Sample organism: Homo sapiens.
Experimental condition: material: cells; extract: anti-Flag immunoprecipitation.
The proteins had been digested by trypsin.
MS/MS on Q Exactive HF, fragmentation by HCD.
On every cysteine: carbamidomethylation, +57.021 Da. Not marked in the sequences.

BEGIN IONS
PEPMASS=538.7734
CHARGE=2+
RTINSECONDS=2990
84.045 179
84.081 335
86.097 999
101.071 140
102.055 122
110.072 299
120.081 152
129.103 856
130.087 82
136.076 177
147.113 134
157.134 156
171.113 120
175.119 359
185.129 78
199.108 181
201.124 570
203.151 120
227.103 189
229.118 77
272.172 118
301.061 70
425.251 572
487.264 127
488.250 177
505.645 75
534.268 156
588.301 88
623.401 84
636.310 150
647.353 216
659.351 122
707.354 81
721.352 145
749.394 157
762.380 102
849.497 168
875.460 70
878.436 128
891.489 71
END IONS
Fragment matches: {"E-H2O immonium": 84.045, "L/I immonium": 86.097, "E immonium": 102.055, "Y immonium": 136.076, "a2": 171.113, "y1": 175.119, "b2": 199.108, "y2": 272.172, "y8²⁺": 488.250, "y5": 636.310, "y6": 749.394, "y7": 878.436}
First choice: TPELNSYPR
Posterior probability: 0.99
Chemical formula: C47H73N13O16
Theoretical neutral mass: 1075.5298 Da
Mass error: +2.2 ppm
Matched intensity: 35%
Bond coverage: 6 of 8
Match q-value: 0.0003
Source protein: Kinase suppressor of Ras 1 (KSR1, Q8IVT5)
Precursor neutral mass: 1075.532 Da